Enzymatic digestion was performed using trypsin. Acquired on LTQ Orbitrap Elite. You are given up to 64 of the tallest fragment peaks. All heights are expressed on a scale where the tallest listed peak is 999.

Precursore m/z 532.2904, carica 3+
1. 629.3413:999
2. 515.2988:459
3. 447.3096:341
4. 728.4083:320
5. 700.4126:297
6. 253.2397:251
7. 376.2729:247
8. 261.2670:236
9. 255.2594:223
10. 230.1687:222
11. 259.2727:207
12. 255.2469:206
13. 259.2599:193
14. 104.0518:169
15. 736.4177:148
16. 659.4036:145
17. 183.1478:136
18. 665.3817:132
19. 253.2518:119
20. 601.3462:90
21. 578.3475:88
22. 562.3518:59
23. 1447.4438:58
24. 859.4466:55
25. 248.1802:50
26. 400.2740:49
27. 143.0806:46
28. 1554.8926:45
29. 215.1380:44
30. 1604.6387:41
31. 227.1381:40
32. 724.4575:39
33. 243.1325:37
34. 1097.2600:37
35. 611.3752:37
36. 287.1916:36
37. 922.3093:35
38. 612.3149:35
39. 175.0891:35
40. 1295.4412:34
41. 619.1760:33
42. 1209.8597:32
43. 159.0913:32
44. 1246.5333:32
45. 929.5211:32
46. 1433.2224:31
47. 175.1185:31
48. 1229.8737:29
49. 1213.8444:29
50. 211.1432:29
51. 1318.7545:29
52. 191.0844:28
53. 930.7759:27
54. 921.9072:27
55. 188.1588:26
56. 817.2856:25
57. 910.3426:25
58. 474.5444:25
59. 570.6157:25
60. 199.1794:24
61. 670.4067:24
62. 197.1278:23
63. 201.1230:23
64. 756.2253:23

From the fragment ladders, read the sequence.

The precursor has m/z 532.2904 and charge 3+, which gives a neutral mass of 1593.849 Da.

Here is the y series, read from the C-terminus and starting from water plus a proton (19.018):
y1 376.2729: +357.2551 = K(+229.16)
y2 447.3096: +71.0367 = A
y3 578.3475: +131.0379 = M
y4 665.3817: +87.0342 = S
y5 736.4177: +71.0360 = A
Difference between MH+ and the last y ion: 858.44 = unidentified residues

b-ion series, N-terminus onward, starting at 1.007 (a proton):
b1 287.1916: +286.1843 = G with the terminal +229.16
b2 400.2740: +113.0824 = L/I
b3 515.2988: +115.0248 = D
b4 629.3413: +114.0425 = N
b5 728.4083: +99.0670 = V
b6 859.4466: +131.0383 = M

Matched peptide: [+229.1629]-GLDNVMASMAK[+229.1629]. Calculated mass: 1593.862 Da. The mass differences alone cannot distinguish L from I.

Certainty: confident, 99%
Fragment ions:
- 376.2729: y1
- 447.3096: y2
- 578.3475: y3
- 665.3817: y4
- 736.4177: y5
- 287.1916: b1
- 400.2740: b2
- 515.2988: b3
- 629.3413: b4
- 728.4083: b5
- 859.4466: b6
- 612.3149: b4-17
- 601.3462: a4
- 700.4126: a5
- 104.0518: immonium M
- 230.1687: intact tag